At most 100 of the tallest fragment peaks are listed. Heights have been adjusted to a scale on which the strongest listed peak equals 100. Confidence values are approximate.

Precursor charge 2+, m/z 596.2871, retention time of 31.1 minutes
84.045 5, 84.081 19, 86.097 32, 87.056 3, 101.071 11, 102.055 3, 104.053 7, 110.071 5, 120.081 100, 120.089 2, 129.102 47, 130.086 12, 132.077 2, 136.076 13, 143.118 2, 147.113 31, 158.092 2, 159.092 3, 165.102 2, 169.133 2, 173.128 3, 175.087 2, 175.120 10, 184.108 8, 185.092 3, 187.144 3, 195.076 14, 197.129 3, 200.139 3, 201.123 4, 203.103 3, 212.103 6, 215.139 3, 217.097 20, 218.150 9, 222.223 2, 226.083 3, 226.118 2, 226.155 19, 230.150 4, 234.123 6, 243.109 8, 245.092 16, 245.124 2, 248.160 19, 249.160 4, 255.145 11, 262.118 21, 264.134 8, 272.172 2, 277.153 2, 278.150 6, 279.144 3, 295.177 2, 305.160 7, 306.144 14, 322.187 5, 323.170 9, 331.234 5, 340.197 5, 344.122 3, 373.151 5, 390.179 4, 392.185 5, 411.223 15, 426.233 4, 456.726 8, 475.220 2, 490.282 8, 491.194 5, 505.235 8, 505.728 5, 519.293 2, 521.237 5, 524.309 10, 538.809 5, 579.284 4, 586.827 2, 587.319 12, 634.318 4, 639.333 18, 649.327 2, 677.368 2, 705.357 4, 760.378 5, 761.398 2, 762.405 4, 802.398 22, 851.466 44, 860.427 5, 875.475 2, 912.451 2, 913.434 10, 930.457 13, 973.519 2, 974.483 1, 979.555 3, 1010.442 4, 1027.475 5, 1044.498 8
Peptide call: FNQYDLYTK
P(correct): 0.99
Other candidates: none in contention
Formula: C56H78N12O17
Precursor mass error: -1.0 ppm
Measured neutral mass: 1190.560 Da
Order not shown by the fragments: none
Marked peaks:
120.08,immonium F
129.10,y1-H2O
86.10,immonium L/I
147.11,y1
802.40,y6
262.12,b2
248.16,y2
84.08,immonium K-NH3
639.33,y5
245.09,b2-NH3
411.22,y3
930.46,y7
136.08,immonium Y
130.09,y1-NH3
101.07,immonium Q
913.43,y7-NH3
524.31,y4
1044.50,y8
456.73,y7-H2O^2
243.11,internal NQ
234.12,a2
84.05,immonium Q-NH3
392.19,internal YDL
1027.48,y8-NH3
373.15,b3-NH3
230.15,y2-H2O
249.16,internal LY-CO
390.18,b3
87.06,immonium N
912.45,y7-H2O
277.15,internal LY

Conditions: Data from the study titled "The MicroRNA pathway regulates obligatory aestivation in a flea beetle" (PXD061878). The origin of the sample is Psylliodes chrysocephalus. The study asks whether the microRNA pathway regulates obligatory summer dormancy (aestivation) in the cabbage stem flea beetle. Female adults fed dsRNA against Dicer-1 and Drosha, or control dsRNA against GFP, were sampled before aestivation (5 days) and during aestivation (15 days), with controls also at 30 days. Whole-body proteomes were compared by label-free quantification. Sample details: material: whole body, adult females (pool of 4). Digestion was done with trypsin. Spectra were recorded on Q Exactive using HCD fragmentation.